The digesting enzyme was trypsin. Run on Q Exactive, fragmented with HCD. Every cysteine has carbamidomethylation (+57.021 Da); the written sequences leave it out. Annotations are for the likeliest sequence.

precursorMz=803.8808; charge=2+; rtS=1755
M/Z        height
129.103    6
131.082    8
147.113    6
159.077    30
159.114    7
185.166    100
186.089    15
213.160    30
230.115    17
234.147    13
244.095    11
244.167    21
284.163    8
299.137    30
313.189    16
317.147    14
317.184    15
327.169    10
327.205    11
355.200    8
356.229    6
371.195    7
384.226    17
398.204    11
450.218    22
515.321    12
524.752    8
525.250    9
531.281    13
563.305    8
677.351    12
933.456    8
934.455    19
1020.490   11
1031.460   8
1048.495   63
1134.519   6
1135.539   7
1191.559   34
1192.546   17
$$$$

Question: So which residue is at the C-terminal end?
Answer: That is lysine (K).

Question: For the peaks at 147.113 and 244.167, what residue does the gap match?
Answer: The step is 97.054; proline (P) has residue mass 97.053 and matches it.

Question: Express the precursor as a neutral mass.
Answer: First m/z − 1.00728, then × 2: 1605.747 Da.

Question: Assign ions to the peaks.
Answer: 147.113 = y1 +K, 244.167 = y2 +P, 531.281 = y5 +SAE, 933.456 = y9, 1020.490 = y10 +S, 1191.559 = y12 +GN, 159.077 = b2 +SA, 230.115 = b3 +A, 317.147 = b4 +S, 129.103 = y1-H2O, 355.200 = y3-H2O, 299.137 = b4-H2O, 398.204 = b5-H2O, 131.082 = a2

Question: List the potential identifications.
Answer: SAASVGNSESSVSAEPK, almost certain, 99%

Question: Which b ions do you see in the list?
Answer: b2, b3 and b4.

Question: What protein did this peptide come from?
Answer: Eukaryotic translation initiation factor 4 gamma 2 (AXG93_2145s1300, A0A176VZX5), residues 1329 to 1345 (other genes whose proteins hold it: 1).

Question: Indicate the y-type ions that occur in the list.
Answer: y1, y2, y5, y9, y10 and y12.

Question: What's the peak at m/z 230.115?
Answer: The annotation at m/z 230.115 is b3, which stands for the first 3 residues (SAA), charge 1+.